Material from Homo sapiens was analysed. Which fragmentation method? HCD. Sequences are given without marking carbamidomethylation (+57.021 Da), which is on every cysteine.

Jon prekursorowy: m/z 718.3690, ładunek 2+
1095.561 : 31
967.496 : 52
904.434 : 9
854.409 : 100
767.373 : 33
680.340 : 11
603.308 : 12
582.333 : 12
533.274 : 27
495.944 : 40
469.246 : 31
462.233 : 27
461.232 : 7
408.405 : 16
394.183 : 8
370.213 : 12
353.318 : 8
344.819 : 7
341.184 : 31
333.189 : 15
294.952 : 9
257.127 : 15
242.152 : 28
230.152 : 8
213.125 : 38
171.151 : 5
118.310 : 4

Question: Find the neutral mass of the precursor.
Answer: Applying (m/z − 1.00728) × 2 yields 1434.723 Da.

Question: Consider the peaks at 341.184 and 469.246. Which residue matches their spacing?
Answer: With a residue mass of 128.059, glutamine (Q) matches the gap of 128.062.

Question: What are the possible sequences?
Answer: (ac)-GLQQLSSFAETGR (prob. 99%)

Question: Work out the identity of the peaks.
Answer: 854.409 -> y8, 967.496 -> y9, 213.125 -> b2, 767.373 -> y7, 469.246 -> b4, 341.184 -> b3, 1095.561 -> y10, 242.152 -> internal LQ, 462.233 -> y4, 533.274 -> y5, 257.127 -> internal QQ, 333.189 -> y3, 582.333 -> b5, 603.308 -> y11-H2O^2, 370.213 -> internal LQQ, 680.340 -> y6

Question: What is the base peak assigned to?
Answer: m/z 854.409 represents y8, namely the last 8 residues (SSFAETGR), charge 1+.

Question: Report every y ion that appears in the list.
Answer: y3, y4, y5, y6, y7, y8, y9 and y10.